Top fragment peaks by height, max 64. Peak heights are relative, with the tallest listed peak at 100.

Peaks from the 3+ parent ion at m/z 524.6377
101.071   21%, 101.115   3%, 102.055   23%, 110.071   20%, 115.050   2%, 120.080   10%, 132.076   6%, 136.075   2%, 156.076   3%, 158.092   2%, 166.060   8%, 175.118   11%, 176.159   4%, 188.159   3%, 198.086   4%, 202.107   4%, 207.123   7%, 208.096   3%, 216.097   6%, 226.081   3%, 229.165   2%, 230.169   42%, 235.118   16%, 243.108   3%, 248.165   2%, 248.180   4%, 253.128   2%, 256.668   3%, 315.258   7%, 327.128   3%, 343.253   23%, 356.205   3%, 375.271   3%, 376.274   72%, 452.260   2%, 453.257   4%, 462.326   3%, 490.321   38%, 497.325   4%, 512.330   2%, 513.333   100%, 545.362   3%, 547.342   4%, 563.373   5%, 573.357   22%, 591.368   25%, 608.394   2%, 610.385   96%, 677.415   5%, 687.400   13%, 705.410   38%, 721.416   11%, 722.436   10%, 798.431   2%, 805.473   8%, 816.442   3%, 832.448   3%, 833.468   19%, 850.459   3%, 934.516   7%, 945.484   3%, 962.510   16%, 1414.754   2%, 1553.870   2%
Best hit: (tmt)-LFTNQEPHK(tmt), firm, 99%
Mods: a TMT 6/10/11-plex tag on the N-terminus and a TMT 6/10/11-plex tag on K9 | Monoisotopic mass: 1570.8873 Da | Precursor error: +2.5 ppm | Explained intensity: 85% | Backbone bonds with an ion: 8 of 8 | Residues the ladder does not order: none
Interpreted peaks: 376.274 is y1 | 513.333 is y2 | 610.385 is y3 | 343.253 is b1 | 490.321 is b2 | 591.368 is b3 | 705.410 is b4 | 833.468 is b5 | 962.510 is b6 | 721.416 is y4-H2O | 850.459 is y5-NH3 | 573.357 is b3-H2O | 687.400 is b4-H2O | 816.442 is b5-NH3 | 945.484 is b6-NH3 | 315.258 is a1 | 462.326 is a2 | 563.373 is a3 | 677.415 is a4 | 805.473 is a5 | 934.516 is a6 | 198.086 is int(TN-H2O) | 207.123 is int(PH-CO) | 216.097 is int(TN) | 235.118 is int(PH) | 243.108 is int(NQ) | 101.071 is Q immonium | 102.055 is E immonium | 110.071 is H immonium | 120.080 is F immonium | 230.169 is cleaved tag

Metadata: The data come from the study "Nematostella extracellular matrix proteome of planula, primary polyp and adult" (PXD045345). Organism(s): Nematostella vectensis. Sample conditions: material: decellularized mesoglea (extracellular matrix). Enzymatic digestion was performed using trypsin. Instrument | Q Exactive.